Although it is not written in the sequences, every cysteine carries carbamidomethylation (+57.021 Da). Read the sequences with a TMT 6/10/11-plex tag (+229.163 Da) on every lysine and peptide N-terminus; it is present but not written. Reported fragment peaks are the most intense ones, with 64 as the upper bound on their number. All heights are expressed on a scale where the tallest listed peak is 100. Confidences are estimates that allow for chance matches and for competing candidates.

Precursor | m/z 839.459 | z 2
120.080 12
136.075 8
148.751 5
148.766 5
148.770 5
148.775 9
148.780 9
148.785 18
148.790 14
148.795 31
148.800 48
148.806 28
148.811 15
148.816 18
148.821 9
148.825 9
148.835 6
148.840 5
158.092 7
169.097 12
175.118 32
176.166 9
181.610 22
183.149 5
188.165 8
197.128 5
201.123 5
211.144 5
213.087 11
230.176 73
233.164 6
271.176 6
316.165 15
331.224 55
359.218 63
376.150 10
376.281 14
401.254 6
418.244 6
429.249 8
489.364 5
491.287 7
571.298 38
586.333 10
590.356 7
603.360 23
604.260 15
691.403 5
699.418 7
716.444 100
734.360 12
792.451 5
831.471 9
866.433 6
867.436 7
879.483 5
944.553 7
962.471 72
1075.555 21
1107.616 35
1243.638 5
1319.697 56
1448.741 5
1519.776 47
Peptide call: EPDYLDIPAFLR
Probability correct: 99%
Other candidates: none found
Modified residues: only the fixed ones; Molecular formula: C76[13C]4H121N16[15N]O22; Theoretical neutral mass: 1676.8977 Da; Explained intensity: 44%; Bonds covered: 8 of 11
Fragment annotation:
120.080 → imm(F)
136.075 → imm(Y)
158.092 → y1-NH3
169.097 → int(PA)
175.118 → y1
183.149 → int(IP-CO)
211.144 → int(IP)
213.087 → int(PD)
271.176 → y2-NH3
316.165 → int(PAF)
376.150 → int(PDY)
418.244 → y3-NH3
429.249 → int(IPAF)
586.333 → y5-NH3
603.360 → y5
604.260 → int(PDYLD)
699.418 → y6-NH3
716.444 → y6
734.360 → b4
831.471 → y7
944.553 → y8
962.471 → b6
1075.555 → b7
1107.616 → y9
1243.638 → b9
1319.697 → y11

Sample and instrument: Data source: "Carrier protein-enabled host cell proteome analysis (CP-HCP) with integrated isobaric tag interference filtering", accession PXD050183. Origin (species): Escherichia coli. Experimental condition: strain: DH5-alpha; material: cell lysate digest; medium: LB broth. Protease used: trypsin. The instrument in this experiment was Orbitrap Fusion; ions were fragmented by HCD.